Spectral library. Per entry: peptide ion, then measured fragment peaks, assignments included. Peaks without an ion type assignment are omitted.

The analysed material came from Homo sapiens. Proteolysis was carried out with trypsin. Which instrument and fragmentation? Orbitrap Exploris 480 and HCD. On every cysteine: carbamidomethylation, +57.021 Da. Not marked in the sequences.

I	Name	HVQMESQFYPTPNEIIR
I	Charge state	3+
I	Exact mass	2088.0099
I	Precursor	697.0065
> 110.071: 13 = H immonium
> 120.080: 73 = F immonium
> 136.075: 91 = Y immonium
> 171.112: 11 = internal PT-CO
> 175.118: 11 = y1
> 198.087: 3 = internal SQ-H2O
> 199.107: 8 = internal PT
> 209.139: 4 = a2
> 212.102: 3 = internal PN
> 216.097: 4 = internal SQ
> 217.080: 2 = internal ES
> 237.134: 8 = b2
> 313.141: 5 = b5 2+
> 341.145: 3 = internal PNE
> 347.182: 5 = b3-H2O
> 347.652: 3 = b6-H2O 2+
> 356.659: 3 = b6 2+
> 365.192: 7 = b3
> 371.215: 11 = y6 2+
> 401.287: 4 = y3
> 411.680: 3 = b7-H2O 2+
> 454.227: 4 = internal PNEI
> 470.268: 4 = y8 2+
> 494.222: 3 = b8 2+
> 496.230: 8 = b4
> 567.311: 3 = internal PNEII
> 625.272: 15 = b5
> 644.372: 3 = y5
> 694.295: 7 = b6-H2O
> 712.309: 6 = b6
> 724.394: 2 = y6-NH3
> 741.422: 39 = y6
> 812.371: 3 = a7
> 822.349: 13 = b7-H2O
> 840.362: 33 = b7
> 921.511: 13 = y8-H2O
> 939.521: 100 = y8
> 959.442: 8 = a8
> 969.427: 3 = b8-H2O
> 970.411: 3 = b8-NH3
> 987.429: 28 = b8
> 1102.583: 9 = y9
> 1150.500: 3 = b9
> 1249.646: 3 = y10
ID confidence: near certain, 99%

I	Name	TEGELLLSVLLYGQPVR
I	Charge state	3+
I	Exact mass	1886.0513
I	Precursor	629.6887
> 136.075: 58 = Y immonium
> 175.118: 30 = y1
> 183.113: 7 = internal LS-H2O
> 187.106: 14 = internal SV
> 199.179: 13 = internal LL-CO
> 201.122: 6 = internal LS
> 203.101: 16 = a2
> 227.173: 6 = internal LL
> 231.096: 11 = b2
> 300.153: 14 = internal GEL
> 354.211: 16 = y3-NH3
> 371.237: 24 = y3
> 499.294: 9 = y4
> 512.229: 7 = b5-H2O
> 530.242: 8 = b5
> 556.316: 86 = y5
> 625.314: 13 = b6-H2O
> 643.323: 20 = b6
> 719.381: 100 = y6
> 756.404: 9 = b7
> 825.428: 12 = b8-H2O
> 832.464: 64 = y7
> 843.428: 5 = b8
> 945.541: 25 = y8
> 1131.637: 12 = y10
ID confidence: near certain, 99%

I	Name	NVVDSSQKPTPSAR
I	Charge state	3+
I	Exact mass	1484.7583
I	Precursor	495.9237
> 175.118: 16 = y1
> 186.122: 78 = a2
> 187.108: 3 = internal VD-CO
> 203.065: 5 = internal DS
> 214.117: 18 = b2
> 215.100: 8 = internal VD
> 216.096: 7 = internal SQ
> 302.131: 4 = internal VDS
> 378.719: 3 = y7 2+
> 413.212: 4 = y4-NH3
> 430.240: 14 = y4
> 529.782: 10 = y10 2+
> 578.292: 4 = y11-H2O 2+
> 587.292: 17 = y11 2+
> 610.322: 7 = y6-H2O
> 611.314: 8 = y6-NH3
> 628.337: 100 = y6
> 636.826: 25 = y12 2+
> 756.431: 18 = y7
ID confidence: near certain, 99%

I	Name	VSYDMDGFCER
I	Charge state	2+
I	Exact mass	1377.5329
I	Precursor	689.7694
> 136.075: 100 = Y immonium
> 159.112: 30 = a2
> 175.118: 49 = y1
> 187.107: 25 = b2
> 366.127: 18 = internal SYD
> 668.273: 68 = y5
> 783.304: 49 = y6
> 914.344: 48 = y7
> 1029.371: 57 = y8
> 1192.433: 30 = y9
> 1279.461: 26 = y10
ID confidence: near certain, 99%

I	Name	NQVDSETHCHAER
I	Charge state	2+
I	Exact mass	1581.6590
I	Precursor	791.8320
> 110.070: 4 = H immonium
> 175.118: 24 = y1
> 215.114: 6 = a2
> 225.097: 5 = b2-H2O
> 226.081: 37 = b2-NH3
> 243.107: 100 = b2
> 304.160: 10 = y2
> 325.151: 7 = b3-NH3
> 342.175: 21 = b3
> 375.196: 17 = y3
> 405.177: 7 = y6 2+
> 455.702: 4 = y7 2+
> 457.203: 6 = b4
> 512.253: 27 = y4
> 554.731: 5 = y9-H2O 2+
> 563.733: 21 = y9 2+
> 612.742: 5 = y10-NH3 2+
> 621.248: 8 = y10 2+
> 655.263: 8 = b6-H2O
> 661.781: 6 = y11-H2O 2+
> 670.786: 18 = y11 2+
> 672.283: 29 = y5
> 725.806: 6 = y12-H2O 2+
> 726.299: 17 = y12-NH3 2+
> 734.809: 4 = y12 2+
> 774.329: 12 = b7
> 783.319: 22 = prec-NH3 2+
> 809.342: 31 = y6
> 893.365: 5 = b8-H2O
> 910.392: 34 = y7
> 1039.424: 16 = y8
> 1126.463: 49 = y9
> 1224.473: 10 = y10-NH3
> 1241.490: 77 = y10
> 1340.560: 50 = y11
ID confidence: near certain, 99%